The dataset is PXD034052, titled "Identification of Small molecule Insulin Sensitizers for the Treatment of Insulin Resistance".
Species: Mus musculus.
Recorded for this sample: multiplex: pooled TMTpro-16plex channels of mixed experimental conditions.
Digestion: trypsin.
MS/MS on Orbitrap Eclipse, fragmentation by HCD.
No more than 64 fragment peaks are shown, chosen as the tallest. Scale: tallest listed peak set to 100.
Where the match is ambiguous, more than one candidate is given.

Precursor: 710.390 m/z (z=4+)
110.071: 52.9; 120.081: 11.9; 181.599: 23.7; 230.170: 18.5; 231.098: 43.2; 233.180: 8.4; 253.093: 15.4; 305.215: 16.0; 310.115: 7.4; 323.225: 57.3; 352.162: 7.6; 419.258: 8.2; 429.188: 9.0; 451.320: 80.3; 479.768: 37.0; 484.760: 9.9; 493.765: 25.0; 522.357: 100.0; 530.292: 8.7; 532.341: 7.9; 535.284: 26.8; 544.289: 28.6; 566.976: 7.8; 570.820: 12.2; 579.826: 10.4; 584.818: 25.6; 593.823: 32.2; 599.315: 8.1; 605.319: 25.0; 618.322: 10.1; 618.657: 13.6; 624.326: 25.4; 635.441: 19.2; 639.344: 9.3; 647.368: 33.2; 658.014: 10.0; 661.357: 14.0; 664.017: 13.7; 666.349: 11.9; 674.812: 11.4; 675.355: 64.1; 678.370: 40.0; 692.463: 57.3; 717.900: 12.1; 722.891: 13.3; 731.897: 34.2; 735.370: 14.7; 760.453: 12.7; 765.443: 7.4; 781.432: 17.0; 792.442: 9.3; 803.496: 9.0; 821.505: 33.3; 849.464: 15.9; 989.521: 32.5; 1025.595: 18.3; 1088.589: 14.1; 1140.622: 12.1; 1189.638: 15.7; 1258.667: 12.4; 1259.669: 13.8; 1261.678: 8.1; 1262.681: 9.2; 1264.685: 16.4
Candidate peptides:
- [TMTpro]-TGISEGHTVYIVHDGFEGLAK[TMTpro], probability 99%
Mods: a TMTpro tag on the N-terminus and a TMTpro tag on K21
Monoisotopic mass: 2837.5209 Da
Backbone bonds with an ion: 16 of 20
Order taken from the database: T1-E5
Assigned peaks:
110.071: 52.9 (Imm-H); 120.081: 11.9 (Imm-F); 181.599: 23.7 (?); 230.170: 18.5 (?); 231.098: 43.2 (?); 233.180: 8.4 (?); 253.093: 15.4 (int. HD); 305.215: 16.0 (intact tag); 310.115: 7.4 (int. HDG); 323.225: 57.3 (?); 352.162: 7.6 (int. VHD); 419.258: 8.2 (?); 429.188: 9.0 (?); 451.320: 80.3 (y1); 479.768: 37.0 (?); 484.760: 9.9 (b7-H2O²⁺); 493.765: 25.0 (b7²⁺); 522.357: 100.0 (y2); 530.292: 8.7 (?); 532.341: 7.9 (?); 535.284: 26.8 (b8-H2O²⁺); 544.289: 28.6 (b8²⁺); 566.976: 7.8 (b13³⁺); 570.820: 12.2 (y8²⁺); 579.826: 10.4 (?); 584.818: 25.6 (b9-H2O²⁺); 593.823: 32.2 (b9²⁺); 599.315: 8.1 (?); 605.319: 25.0 (b14³⁺); 618.322: 10.1 (?); 618.657: 13.6 (?); 624.326: 25.4 (b15³⁺); 635.441: 19.2 (y3); 639.344: 9.3 (y9²⁺); 647.368: 33.2 (?); 658.014: 10.0 (?); 661.357: 14.0 (?); 664.017: 13.7 (?); 666.349: 11.9 (b10-H2O²⁺); 674.812: 11.4 (?); 675.355: 64.1 (b10²⁺); 678.370: 40.0 (?); 692.463: 57.3 (y4); 717.900: 12.1 (?); 722.891: 13.3 (b11-H2O²⁺); 731.897: 34.2 (b11²⁺); 735.370: 14.7 (b18³⁺); 760.453: 12.7 (?); 765.443: 7.4 (?); 781.432: 17.0 (b12²⁺); 792.442: 9.3 (b5); 803.496: 9.0 (y5-H2O); 821.505: 33.3 (y5); 849.464: 15.9 (b6); 989.521: 32.5 (?); 1025.595: 18.3 (y7); 1088.589: 14.1 (?); 1140.622: 12.1 (y8); 1189.638: 15.7 (?); 1258.667: 12.4 (?); 1259.669: 13.8 (y9-H2O); 1261.678: 8.1 (?); 1262.681: 9.2 (?); 1264.685: 16.4 (?)